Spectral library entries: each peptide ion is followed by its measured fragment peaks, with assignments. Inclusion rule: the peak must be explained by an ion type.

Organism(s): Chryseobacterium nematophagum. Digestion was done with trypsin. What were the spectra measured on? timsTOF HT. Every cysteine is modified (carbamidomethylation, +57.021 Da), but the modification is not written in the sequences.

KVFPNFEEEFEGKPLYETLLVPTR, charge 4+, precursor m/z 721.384
{356.194, 96}[y3-NH3] {373.220, 317}[y3] {375.242, 130}[b3] {472.287, 466}[b4] {585.372, 1000}[y5]
{698.456, 262}[y6] {716.377, 74}[b6-NH3] {733.409, 130}[b6] {799.505, 238}[y7] {862.448, 190}[b7]
{881.991, 140}[y15++] {928.547, 91}[y8] {991.488, 212}[b8] {1084.018, 68}[b18-H2O++] {1084.521, 169}[b18-NH3++]
{1120.528, 169}[b9] {1149.577, 72}[b19++] {1301.744, 138}[y11] {1615.902, 103}[y14] {1762.979, 160}[y15]
{1791.900, 119}[b15] {1892.017, 75}[y16] {2021.069, 120}[y17] {2084.008, 189}[b17] {2185.055, 174}[b18]
{2298.131, 176}[b19]
How sure: 0.99